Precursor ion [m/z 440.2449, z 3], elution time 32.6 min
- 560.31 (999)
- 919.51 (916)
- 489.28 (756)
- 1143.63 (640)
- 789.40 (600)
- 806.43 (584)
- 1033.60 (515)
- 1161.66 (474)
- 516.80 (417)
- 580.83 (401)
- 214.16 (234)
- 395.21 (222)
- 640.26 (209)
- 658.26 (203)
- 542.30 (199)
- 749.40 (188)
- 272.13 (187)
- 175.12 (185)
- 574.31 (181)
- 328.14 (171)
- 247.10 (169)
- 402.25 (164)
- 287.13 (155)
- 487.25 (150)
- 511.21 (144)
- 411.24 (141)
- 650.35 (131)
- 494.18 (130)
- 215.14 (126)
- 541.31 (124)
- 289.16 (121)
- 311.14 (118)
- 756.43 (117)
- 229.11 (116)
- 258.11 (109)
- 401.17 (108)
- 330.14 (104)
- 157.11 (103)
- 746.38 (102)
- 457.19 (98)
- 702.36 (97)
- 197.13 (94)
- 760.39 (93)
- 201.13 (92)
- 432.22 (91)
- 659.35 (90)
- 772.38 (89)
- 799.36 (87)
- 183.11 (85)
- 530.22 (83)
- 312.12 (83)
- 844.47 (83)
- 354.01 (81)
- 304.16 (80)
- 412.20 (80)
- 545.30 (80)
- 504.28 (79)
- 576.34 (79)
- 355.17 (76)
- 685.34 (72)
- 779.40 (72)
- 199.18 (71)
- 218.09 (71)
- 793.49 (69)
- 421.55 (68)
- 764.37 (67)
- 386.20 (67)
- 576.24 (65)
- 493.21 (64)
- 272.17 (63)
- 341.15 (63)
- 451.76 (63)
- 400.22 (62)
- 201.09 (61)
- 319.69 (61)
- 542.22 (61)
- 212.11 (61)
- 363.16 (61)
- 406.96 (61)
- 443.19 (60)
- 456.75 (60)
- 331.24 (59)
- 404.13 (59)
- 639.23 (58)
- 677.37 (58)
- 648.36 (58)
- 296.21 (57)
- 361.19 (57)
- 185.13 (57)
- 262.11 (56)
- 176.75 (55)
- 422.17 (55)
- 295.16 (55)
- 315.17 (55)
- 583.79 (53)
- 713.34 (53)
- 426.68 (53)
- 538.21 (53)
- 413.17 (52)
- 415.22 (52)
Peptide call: SAQLLSQYRPR (0.99)
Modified residues: none; Elemental formula: C57H95N19O17; Error: -1.9 ppm; Bonds covered: 6 of 10; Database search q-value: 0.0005; Protein: Pyruvate kinase PKLR (Pklr, P12928); Species: Rattus norvegicus; Measured neutral mass: 1317.713 Da
Fragment annotation: {"y_1": 175.12, "y_2": 272.17, "y_6": 806.43, "y_7": 919.51, "y_8²⁺": 516.80, "y_9²⁺": 580.83, "b_3": 287.13, "b_4": 400.22, "y_3-NH3": 411.24, "y_4-NH3": 574.31, "y_5-NH3": 702.36, "y_6-NH3": 789.40, "y_6-NH3²⁺": 395.21, "y_9-NH3": 1143.63}

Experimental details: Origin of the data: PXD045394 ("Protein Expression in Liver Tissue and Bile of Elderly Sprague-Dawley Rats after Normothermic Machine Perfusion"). Derived from Rattus norvegicus. Experimental condition: strain: Sprague-Dawley; material: liver tissue. Digestion enzyme: trypsin. The instrument in this experiment was impact II.